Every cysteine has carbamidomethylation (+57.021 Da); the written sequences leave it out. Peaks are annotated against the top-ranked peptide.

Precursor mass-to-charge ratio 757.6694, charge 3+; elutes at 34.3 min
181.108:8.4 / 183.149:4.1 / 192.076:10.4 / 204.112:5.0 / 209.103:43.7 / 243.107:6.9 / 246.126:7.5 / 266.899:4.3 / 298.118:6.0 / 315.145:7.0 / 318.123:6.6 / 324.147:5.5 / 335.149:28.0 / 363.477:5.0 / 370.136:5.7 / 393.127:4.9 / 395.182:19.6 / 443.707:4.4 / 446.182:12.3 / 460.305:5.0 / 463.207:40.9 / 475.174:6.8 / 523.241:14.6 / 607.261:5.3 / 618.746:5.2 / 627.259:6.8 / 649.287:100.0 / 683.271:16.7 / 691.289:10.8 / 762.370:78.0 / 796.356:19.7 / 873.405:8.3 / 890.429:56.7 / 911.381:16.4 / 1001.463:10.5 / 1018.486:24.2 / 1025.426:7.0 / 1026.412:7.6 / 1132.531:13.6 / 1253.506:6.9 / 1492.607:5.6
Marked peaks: 649.29 = y4, 762.37 = y5, 890.43 = y6, 209.10 = b2, 463.21 = y3, 335.15 = y2, 1018.49 = y7, 796.36 = b6, 395.18 = b3, 683.27 = b5, 911.38 = b7, 523.24 = b4, 1132.53 = y8, 446.18 = y3-NH3, 691.29 = b11++, 1001.46 = y7-NH3, 181.11 = a2, 873.41 = y6-NH3, 315.15 = internal WQ, 1025.43 = b8, 1253.51 = b10, 243.11 = internal NQ, 475.17 = internal WQC, 627.26 = b10++, 318.12 = y2-NH3, 1492.61 = b12-NH3, 324.15 = internal HW, 618.75 = b10-NH3++
Peptide: AHWQCLDNNNQQLWQCR
Match confidence: 0.99
Mass error: +0.3 ppm; Intensity explained: 89%; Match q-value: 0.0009; Source protein: NADH-ubiquinone oxidoreductase (CTHT_0010950, G0S0R3); Position in protein: 97-113; Precursor neutral mass: 2269.986 Da; Residues the ladder does not order: A1-H2, C16-R17

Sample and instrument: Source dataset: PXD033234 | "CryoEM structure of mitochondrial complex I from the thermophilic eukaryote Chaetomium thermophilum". In terms of species, the sample is from Thermochaetoides thermophila. Sample conditions: material: purified mitochondrial complex I. Digestion protease: trypsin. The fragmentation method was HCD, and the measurements were made on Orbitrap Fusion Lumos.